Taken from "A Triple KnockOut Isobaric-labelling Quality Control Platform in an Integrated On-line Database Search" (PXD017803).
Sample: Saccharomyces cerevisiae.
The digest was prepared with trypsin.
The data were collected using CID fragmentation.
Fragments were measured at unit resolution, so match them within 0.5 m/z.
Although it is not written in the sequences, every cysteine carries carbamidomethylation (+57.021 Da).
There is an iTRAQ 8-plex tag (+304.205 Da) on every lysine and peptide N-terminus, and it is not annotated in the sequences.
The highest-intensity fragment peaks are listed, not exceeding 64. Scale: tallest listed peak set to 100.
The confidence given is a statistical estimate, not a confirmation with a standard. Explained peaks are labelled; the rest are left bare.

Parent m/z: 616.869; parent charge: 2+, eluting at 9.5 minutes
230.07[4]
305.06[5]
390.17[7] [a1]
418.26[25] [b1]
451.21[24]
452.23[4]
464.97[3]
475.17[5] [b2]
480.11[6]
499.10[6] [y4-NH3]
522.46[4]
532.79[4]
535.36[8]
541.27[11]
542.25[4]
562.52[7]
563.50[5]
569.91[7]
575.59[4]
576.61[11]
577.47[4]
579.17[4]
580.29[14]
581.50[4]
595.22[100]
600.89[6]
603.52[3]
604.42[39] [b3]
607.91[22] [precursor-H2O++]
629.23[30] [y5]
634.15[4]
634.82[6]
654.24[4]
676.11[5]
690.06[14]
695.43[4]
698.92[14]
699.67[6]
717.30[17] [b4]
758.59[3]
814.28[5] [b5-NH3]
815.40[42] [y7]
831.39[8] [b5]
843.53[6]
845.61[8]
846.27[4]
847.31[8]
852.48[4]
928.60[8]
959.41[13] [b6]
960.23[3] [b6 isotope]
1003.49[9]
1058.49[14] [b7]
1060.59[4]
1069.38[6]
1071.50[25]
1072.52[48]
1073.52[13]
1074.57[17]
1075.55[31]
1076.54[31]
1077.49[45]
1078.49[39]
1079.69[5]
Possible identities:
* LGEINQVR (confidence 0.99)
Share of listed intensity explained: 28%
Cleavages seen: 7 of 7
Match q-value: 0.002
From protein: La protein homolog (LHP1, P33399)
Species: Saccharomyces cerevisiae
Precursor neutral mass: 1231.723 Da
Order taken from the database: none